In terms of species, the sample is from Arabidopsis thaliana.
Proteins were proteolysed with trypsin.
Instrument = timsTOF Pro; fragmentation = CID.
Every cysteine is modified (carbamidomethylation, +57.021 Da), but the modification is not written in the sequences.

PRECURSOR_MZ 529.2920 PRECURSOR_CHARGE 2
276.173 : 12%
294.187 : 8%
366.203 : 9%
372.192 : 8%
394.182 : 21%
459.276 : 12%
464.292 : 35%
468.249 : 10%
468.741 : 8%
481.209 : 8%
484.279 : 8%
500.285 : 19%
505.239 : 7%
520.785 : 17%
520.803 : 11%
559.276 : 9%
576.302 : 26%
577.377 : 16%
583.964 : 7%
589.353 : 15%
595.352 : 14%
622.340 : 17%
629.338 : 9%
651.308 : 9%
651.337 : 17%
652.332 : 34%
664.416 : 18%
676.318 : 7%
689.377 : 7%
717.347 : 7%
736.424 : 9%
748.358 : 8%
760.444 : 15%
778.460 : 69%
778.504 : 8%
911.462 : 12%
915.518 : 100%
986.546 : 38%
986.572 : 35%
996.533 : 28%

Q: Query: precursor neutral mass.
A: Take the m/z, subtract 1.00728, multiply what remains by 2, and you get 1056.569 Da.

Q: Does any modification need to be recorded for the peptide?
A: No modification to report.

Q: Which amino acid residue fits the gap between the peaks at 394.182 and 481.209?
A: The gap comes to 87.027. The residue that fits is serine (S), residue mass 87.032.

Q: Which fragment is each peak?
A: y2 294.187, y4 464.292, y5 577.377, y6 664.416, y7 778.460, y8 915.518, y9 986.546, b4 394.182, b5 481.209, b7 651.337, b9 911.462, y2-H2O 276.173, y7-H2O 760.444, b6-H2O 576.302, p-NH3^2+ 520.785, NSIG internal 372.192

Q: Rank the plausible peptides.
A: AAHNSIGLFK - 99%